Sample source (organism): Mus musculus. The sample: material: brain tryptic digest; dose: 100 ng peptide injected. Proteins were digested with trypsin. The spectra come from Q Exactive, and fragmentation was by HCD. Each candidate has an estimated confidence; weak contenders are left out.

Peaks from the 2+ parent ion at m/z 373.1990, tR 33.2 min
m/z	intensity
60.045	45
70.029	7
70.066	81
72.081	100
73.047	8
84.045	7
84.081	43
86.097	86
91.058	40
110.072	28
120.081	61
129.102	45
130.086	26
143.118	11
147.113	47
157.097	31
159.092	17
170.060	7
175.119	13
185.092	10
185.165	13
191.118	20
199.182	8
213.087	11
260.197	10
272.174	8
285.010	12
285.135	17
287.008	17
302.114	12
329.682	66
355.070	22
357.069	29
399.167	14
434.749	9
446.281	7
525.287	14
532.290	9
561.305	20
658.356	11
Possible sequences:
  SPASIDR 55%
Neutral mass: 744.383 Da
Fragment annotation: 60.045: a1, 70.066: P immonium, 86.097: L/I immonium, 157.097: a2, 175.119: y1, 185.092: b2, 329.682: y6^2+, 561.305: y5, 658.356: y6